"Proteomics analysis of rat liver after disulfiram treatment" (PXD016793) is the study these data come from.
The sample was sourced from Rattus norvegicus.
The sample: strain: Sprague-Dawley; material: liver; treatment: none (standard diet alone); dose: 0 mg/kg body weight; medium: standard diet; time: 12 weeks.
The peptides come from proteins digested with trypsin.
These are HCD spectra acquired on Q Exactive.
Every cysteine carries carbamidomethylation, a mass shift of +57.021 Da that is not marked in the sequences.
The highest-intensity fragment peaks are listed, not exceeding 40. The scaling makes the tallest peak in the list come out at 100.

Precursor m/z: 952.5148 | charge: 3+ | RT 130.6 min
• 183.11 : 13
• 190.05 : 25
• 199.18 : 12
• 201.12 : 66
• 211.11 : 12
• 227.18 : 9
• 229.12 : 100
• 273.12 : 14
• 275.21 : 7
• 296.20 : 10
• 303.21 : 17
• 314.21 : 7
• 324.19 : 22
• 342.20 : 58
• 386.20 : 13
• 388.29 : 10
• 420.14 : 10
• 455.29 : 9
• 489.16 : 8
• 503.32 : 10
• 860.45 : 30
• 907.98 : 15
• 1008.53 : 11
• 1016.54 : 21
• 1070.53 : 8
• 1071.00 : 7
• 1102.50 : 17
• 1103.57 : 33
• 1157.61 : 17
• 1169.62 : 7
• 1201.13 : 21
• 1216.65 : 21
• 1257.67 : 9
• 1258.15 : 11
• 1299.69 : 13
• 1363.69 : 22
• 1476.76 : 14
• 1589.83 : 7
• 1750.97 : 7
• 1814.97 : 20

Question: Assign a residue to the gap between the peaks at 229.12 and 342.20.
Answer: The observed gap, 113.08, agrees with the residue mass of leucine or isoleucine (L/I), 113.08.

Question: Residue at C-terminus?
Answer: K = lysine.

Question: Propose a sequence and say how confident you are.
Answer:
#1 EVILSGGAINSPQLLM[+15.9949]LSGVGNADDLKK (0.99)

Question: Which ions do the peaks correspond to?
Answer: 199.18 -> IL-CO internal, 201.12 -> a2+, 211.11 -> b2-H2O+, 227.18 -> IL internal, 229.12 -> b2+, 273.12 -> SGGA internal, 275.21 -> y2+, 314.21 -> a3+, 324.19 -> b3-H2O+, 342.20 -> b3+, 386.20 -> AINS internal, 388.29 -> y3+, 455.29 -> b4+, 503.32 -> y4+, 860.45 -> y8+, 907.98 -> y17++, 1008.53 -> y19++, 1016.54 -> y10+, 1103.57 -> y11+, 1157.61 -> y23++, 1201.13 -> y24++, 1216.65 -> y12+, 1257.67 -> y25++, 1299.69 -> y13-CH4SO+, 1363.69 -> y13+, 1476.76 -> y14+, 1750.97 -> y17-CH4SO+, 1814.97 -> y17+